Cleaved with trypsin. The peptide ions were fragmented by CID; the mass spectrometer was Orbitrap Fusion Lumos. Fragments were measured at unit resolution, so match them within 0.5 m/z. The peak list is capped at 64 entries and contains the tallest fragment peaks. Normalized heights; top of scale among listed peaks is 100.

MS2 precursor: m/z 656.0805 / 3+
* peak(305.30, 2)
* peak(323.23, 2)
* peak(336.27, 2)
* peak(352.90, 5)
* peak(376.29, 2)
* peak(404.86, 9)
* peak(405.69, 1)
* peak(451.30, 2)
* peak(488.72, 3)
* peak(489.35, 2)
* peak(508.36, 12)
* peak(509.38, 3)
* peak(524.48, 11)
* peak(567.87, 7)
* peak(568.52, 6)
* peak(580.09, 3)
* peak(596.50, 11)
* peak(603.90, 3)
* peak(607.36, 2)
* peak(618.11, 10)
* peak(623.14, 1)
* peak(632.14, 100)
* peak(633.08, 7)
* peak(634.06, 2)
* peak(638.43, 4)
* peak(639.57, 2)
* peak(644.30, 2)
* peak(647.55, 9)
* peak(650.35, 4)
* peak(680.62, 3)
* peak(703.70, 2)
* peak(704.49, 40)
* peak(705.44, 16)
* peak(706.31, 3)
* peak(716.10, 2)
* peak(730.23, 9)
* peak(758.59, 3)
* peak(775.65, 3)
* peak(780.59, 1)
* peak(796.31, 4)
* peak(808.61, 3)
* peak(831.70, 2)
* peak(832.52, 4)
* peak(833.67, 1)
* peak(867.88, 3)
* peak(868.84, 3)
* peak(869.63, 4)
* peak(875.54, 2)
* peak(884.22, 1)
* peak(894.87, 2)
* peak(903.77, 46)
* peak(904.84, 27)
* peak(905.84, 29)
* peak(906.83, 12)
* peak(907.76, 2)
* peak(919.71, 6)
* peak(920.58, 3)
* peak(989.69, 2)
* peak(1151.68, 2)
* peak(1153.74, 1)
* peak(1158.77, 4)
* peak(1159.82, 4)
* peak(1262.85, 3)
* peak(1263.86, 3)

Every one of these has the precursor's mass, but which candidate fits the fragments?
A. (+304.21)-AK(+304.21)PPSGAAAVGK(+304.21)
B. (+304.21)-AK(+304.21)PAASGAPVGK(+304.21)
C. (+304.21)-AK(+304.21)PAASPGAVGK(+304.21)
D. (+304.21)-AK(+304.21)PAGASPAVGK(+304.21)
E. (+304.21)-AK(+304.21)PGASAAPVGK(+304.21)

Best fit: B

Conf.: confident, 99%
Explained peaks: 352.90 [y4++], 376.29 [b1], 404.86 [b2++], 508.36 [y2], 509.38 [y2 isotope], 524.48 [b5++], 567.87 [b6++], 580.09 [y10++], 596.50 [b7++], 607.36 [y3], 632.14 [b8++], 680.62 [b9++], 704.49 [y4], 705.44 [y4 isotope], 730.23 [b10++], 775.65 [y5], 808.61 [b2], 832.52 [y6], 833.67 [y6 isotope], 905.84 [b3], 906.83 [b3 isotope], 919.71 [y7], 920.58 [y7 isotope], 1158.77 [y10], 1159.82 [y10 isotope], 1262.85 [b8], 1263.86 [b8 isotope]